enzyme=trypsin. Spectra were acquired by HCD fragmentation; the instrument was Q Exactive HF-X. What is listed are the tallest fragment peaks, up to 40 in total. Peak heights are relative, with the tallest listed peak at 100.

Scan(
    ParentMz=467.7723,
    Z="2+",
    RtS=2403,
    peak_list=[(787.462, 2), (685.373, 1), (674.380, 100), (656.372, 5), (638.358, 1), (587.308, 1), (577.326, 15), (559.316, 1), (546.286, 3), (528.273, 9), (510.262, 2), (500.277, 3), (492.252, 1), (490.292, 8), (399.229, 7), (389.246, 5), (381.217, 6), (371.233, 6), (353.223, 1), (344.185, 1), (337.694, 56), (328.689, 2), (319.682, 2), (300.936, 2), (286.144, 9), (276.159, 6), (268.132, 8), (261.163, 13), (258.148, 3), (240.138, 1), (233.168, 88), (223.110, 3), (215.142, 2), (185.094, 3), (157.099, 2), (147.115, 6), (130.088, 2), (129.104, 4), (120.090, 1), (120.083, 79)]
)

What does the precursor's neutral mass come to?
Subtract 1.00728 from the m/z and multiply the result by 2: 933.530 Da.

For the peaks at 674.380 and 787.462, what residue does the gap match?
A difference of 113.082 is observed; it matches leucine or isoleucine (L/I), residue mass 113.084.

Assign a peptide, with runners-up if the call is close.
FLPSTIEK, 99%

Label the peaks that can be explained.
immonium F	120.08
y1-H2O	129.10
y1-NH3	130.09
y1	147.12
int PS-CO	157.10
int PS	185.09
int TI	215.14
a2	233.17
y2-H2O	258.15
b2	261.16
int PST-H2O	268.13
y2	276.16
int PST	286.14
y6-H2O++	328.69
y6++	337.69
int TIE	344.19
y3-H2O	371.23
y3	389.25
int LPST	399.23
y4	490.29
int PSTIE	528.27
y5-H2O	559.32
y5	577.33
y6-H2O	656.37
y6	674.38
y7	787.46

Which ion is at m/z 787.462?
The peak at m/z 787.462 belongs to y7, i.e. the last 7 residues (LPSTIEK), charge 1+.

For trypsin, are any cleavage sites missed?
Zero missed sites.